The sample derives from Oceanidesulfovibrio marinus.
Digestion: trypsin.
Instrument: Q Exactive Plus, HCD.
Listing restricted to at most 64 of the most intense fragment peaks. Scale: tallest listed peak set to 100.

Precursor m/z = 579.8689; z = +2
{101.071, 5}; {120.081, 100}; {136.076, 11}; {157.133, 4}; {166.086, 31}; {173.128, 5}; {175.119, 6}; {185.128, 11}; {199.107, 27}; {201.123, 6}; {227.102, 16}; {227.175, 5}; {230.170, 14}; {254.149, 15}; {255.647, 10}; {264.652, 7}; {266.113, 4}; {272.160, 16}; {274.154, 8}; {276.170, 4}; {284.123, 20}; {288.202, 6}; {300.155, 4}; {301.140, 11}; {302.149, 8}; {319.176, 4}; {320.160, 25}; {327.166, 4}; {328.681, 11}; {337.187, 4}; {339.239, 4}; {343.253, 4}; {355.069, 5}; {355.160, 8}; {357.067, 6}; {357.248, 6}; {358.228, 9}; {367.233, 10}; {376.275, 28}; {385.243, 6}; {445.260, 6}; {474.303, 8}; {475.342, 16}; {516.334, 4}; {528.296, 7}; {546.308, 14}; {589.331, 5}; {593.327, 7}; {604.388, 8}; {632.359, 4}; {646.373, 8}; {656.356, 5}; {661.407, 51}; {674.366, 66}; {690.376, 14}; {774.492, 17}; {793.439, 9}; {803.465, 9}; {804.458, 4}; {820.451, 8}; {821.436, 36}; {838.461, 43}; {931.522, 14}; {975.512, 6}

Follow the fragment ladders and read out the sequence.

With a charge of 2+, the precursor at m/z 579.8689 amounts to 1157.723 Da as a neutral molecule.

y series, reading in from the C-terminus, initial value water plus a proton (19.018):
y1 376.275: +357.257 = K(+229.16)
y2 475.342: +99.067 = V
y3 604.388: +129.046 = E
y4 661.407: +57.019 = G
y5 774.492: +113.085 = L/I
From the last y ion up to MH+: 384.24 = residues left unassigned

For the b series, read from the N-terminus and start from a proton (1.007):
b2 185.128: +184.121 = a gap that may be A + L/I (this step gives no order)
b3 272.160: +87.032 = S
b4 385.243: +113.083 = L/I

Together the steps give (184.121 Da)SLLGEVK(tmt), with each open stretch written as its mass. Mass does not tell L from I, so L stands for either.

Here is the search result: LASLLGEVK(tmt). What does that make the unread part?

184.121 Da is LA, whose residues add up to 184.121.
The whole peptide comes to 1157.722 Da, against 1157.723 measured.

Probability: 0.99
Labelled peaks: 376.28: y1, 475.34: y2, 604.39: y3, 661.41: y4, 774.49: y5, 185.13: b2, 272.16: b3, 385.24: b4, 254.15: b3-H2O, 367.23: b4-H2O, 157.13: a2, 357.25: a4, 300.16: internal LGE, 230.17: intact tag